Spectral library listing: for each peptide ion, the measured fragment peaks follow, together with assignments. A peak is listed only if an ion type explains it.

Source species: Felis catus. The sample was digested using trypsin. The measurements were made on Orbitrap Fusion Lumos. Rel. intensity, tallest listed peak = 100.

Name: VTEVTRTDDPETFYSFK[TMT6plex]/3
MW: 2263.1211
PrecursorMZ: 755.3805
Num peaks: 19
120.081 59 imm. F
136.075 37 imm. Y
173.128 17 a2
183.112 8 b2-H2O
201.123 11 b2
230.170 31 cleaved tag
231.097 9 internal-TE
312.156 10 b3-H2O
376.276 73 y1
442.728 17 b8-H2O^2
523.344 70 y2
610.376 88 y3
773.439 86 y4
902.456 11 b8
920.509 30 y5
1017.484 100 b9
1021.549 13 y6
1243.579 21 b11
1326.619 23 b12-H2O
Estimated confidence: very strong